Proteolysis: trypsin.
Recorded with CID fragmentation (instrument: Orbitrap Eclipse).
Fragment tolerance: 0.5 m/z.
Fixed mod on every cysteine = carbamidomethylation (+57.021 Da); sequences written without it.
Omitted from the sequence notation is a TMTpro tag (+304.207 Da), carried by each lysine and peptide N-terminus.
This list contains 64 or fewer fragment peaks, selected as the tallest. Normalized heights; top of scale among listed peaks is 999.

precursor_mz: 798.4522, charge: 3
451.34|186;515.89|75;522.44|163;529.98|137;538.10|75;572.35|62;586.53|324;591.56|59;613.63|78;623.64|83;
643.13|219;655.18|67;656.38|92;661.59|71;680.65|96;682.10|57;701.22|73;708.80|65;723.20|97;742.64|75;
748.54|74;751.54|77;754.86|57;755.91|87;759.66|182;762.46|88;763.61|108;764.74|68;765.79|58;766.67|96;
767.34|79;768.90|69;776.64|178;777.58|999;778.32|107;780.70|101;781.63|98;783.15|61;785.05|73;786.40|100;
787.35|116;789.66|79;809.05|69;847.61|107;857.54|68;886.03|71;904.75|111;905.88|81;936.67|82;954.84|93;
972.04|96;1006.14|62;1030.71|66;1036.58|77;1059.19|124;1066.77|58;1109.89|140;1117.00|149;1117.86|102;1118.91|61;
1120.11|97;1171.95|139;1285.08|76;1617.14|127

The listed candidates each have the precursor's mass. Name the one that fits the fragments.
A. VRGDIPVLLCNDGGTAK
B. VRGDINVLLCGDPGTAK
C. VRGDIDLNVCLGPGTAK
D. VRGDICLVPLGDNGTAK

VRGDINVLLCGDPGTAK, option B. Count the b and y ions that match: 8 for A, 19 for B, 12 for C and 10 for D.

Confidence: 99%
Fragment assignments:
777.58 → y5
586.53 → b8++
643.13 → b9++
451.34 → y1
759.66 → y5-H2O
522.44 → y2
1109.89 → y8
1171.95 → b8
529.98 → b7++
1617.14 → b12
723.20 → b10++
680.65 → y4
972.04 → b16++
623.64 → y3
936.67 → b15++
751.54 → b11++
1285.08 → b9
742.64 → b11-H2O++
886.03 → b14++
809.05 → b12++
857.54 → b13++